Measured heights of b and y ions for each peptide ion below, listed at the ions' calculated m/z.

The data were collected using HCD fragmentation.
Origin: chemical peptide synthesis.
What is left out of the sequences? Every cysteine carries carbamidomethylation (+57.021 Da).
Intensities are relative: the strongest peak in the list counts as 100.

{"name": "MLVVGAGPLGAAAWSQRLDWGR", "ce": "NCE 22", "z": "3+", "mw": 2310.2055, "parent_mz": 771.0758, "msms": [[175.119,2.0,"y1"],[245.132,64.1,"b2"],[344.200,71.0,"b3"],[418.220,5.5,"y3"],[443.269,22.7,"b4"],[500.290,6.4,"b5"],[571.327,12.4,"b6"],[628.349,7.2,"b7"],[637.823,0.7,"y10²⁺"],[673.342,1.7,"y11²⁺"],[708.860,1.3,"y12²⁺"],[737.371,4.7,"y13²⁺"],[838.486,1.0,"b9"],[842.439,27.0,"y15²⁺"],[870.950,46.6,"y16²⁺"],[906.469,20.6,"y17²⁺"],[930.490,0.9,"y7"],[934.979,100.0,"y18²⁺"],[947.504,0.8,"b19²⁺"],[984.514,63.3,"y19²⁺"],[1034.048,23.1,"y20²⁺"],[1090.590,1.8,"y21²⁺"]]}

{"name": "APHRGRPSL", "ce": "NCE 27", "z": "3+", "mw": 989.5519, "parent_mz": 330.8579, "msms": [[169.097,3.6,"b2"],[343.209,5.8,"y6²⁺"],[411.738,60.0,"y7²⁺"],[460.265,100.0,"y8²⁺"],[529.309,4.4,"y5"]]}

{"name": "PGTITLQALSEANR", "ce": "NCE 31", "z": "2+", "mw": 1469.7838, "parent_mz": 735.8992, "msms": [[155.081,17.6,"b2"],[175.119,7.3,"y1"],[256.129,63.6,"b3"],[289.162,4.8,"y2"],[360.199,14.0,"y3"],[369.213,22.5,"b4"],[444.730,0.4,"y8²⁺"],[470.261,15.8,"b5"],[489.242,9.3,"y4"],[501.272,0.5,"y9²⁺"],[551.796,0.5,"y10²⁺"],[576.274,38.0,"y5"],[583.345,11.1,"b6"],[689.358,40.0,"y6"],[711.404,9.3,"b7"],[760.395,71.8,"y7"],[782.441,7.3,"b8"],[888.453,88.1,"y8"],[895.525,3.7,"b9"],[982.557,0.6,"b10"],[1001.537,62.5,"y9"],[1102.585,100.0,"y10"],[1111.599,0.6,"b11"],[1215.669,17.0,"y11"],[1316.717,6.0,"y12"],[1373.738,11.1,"y13"]]}

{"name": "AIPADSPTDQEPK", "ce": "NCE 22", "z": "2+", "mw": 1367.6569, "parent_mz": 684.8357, "msms": [[185.128,1.8,"b2"],[244.166,0.8,"y2"],[282.181,0.3,"b3"],[353.218,0.3,"b4"],[373.208,0.1,"y3"],[468.245,0.1,"b5"],[501.267,0.7,"y4"],[555.277,0.5,"b6"],[592.775,100.0,"y11²⁺"],[616.294,0.1,"y5"],[649.317,0.3,"y12²⁺"],[652.330,0.1,"b7"],[717.341,0.1,"y6"],[814.394,1.3,"y7"],[901.426,1.0,"y8"],[996.463,0.1,"b10"],[1016.453,1.3,"y9"],[1087.490,0.6,"y10"],[1125.506,0.2,"b11"],[1184.543,3.4,"y11"]]}

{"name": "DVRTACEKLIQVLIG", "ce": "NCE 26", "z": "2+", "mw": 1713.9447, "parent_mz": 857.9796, "msms": [[189.123,7.3,"y2"],[371.204,5.8,"b3"],[537.274,6.1,"b9²⁺"],[543.289,7.9,"b5"],[593.816,7.3,"b10²⁺"],[657.845,11.0,"b11²⁺"],[707.380,57.3,"b12²⁺"],[763.922,100.0,"b13²⁺"],[800.466,13.3,"y14²⁺"],[820.464,84.7,"b14²⁺"],[832.362,11.7,"b7"],[960.457,6.9,"b8"],[1073.541,8.1,"b9"],[1186.625,13.6,"b10"]]}

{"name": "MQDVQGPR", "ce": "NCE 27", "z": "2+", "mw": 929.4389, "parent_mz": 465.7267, "msms": [[175.119,1.0,"y1"],[229.130,0.5,"y4²⁺"],[260.106,25.1,"b2"],[272.172,2.4,"y2"],[278.664,0.2,"y5²⁺"],[329.193,18.9,"y3"],[375.133,13.1,"b3"],[400.206,8.1,"y7²⁺"],[457.252,15.0,"y4"],[474.202,3.4,"b4"],[556.320,17.9,"y5"],[602.260,1.1,"b5"],[671.347,100.0,"y6"],[799.406,28.3,"y7"]]}

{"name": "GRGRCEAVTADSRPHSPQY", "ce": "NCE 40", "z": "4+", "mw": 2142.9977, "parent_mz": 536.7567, "msms": [[182.081,42.1,"y1"],[214.130,4.2,"b2"],[294.145,3.8,"b5²⁺"],[310.140,4.8,"y2"],[358.666,13.6,"b6²⁺"],[394.185,8.8,"b7²⁺"],[407.193,11.1,"y3"],[443.719,8.4,"b8²⁺"],[472.897,11.8,"b13³⁺"],[486.238,3.7,"y8²⁺"],[494.243,7.7,"b9²⁺"],[505.248,9.1,"b14³⁺"],[529.762,7.4,"b10²⁺"],[550.934,31.4,"b15³⁺"],[579.945,29.7,"b16³⁺"],[587.275,100.0,"b11²⁺"],[587.283,100.0,"b5"],[612.296,3.3,"b17³⁺"],[654.982,6.9,"b18³⁺"],[869.414,4.3,"b16²⁺"]]}

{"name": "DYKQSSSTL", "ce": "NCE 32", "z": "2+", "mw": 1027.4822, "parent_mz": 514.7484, "msms": [[132.102,75.1,"y1"],[233.150,75.1,"y2"],[279.098,17.1,"b2"],[320.182,5.0,"y3"],[407.193,6.9,"b3"],[535.251,21.9,"b4"],[622.283,21.8,"b5"],[622.304,21.8,"y6"],[709.315,10.1,"b6"],[750.399,100.0,"y7"],[796.347,7.6,"b7"],[897.395,3.7,"b8"],[913.463,1.6,"y8"]]}

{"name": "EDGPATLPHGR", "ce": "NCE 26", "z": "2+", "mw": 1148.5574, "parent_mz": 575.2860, "msms": [[175.119,1.4,"y1"],[232.140,9.8,"y2"],[245.077,0.8,"b2"],[369.199,4.1,"y3"],[424.741,19.2,"y8²⁺"],[453.251,40.7,"y9²⁺"],[466.252,100.0,"y4"],[470.188,1.2,"b5"],[510.765,5.6,"y10²⁺"],[571.236,3.9,"b6"],[579.336,30.8,"y5"],[680.384,28.6,"y6"],[684.320,5.8,"b7"],[751.421,8.6,"y7"],[848.474,7.1,"y8"],[905.495,6.6,"y9"],[918.432,2.9,"b9"],[1020.522,1.2,"y10"]]}

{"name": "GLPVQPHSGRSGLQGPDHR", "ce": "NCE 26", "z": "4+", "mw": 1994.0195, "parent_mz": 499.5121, "msms": [[171.113,11.0,"b2"],[175.119,2.8,"y1"],[262.632,1.1,"y4²⁺"],[291.143,1.9,"y5²⁺"],[312.178,30.6,"y2"],[422.881,0.3,"y12³⁺"],[468.568,3.9,"y13³⁺"],[500.919,10.0,"y14³⁺"],[524.258,1.3,"y4"],[543.605,6.8,"y15³⁺"],[558.799,1.5,"b11²⁺"],[576.628,6.3,"y16³⁺"],[581.279,3.0,"y5"],[590.302,1.8,"y11²⁺"],[608.979,100.0,"y17³⁺"],[633.819,5.5,"y12²⁺"],[702.348,2.2,"y13²⁺"],[709.338,0.6,"y6"],[750.874,39.5,"y14²⁺"],[814.904,6.9,"y15²⁺"],[864.438,1.3,"y16²⁺"]]}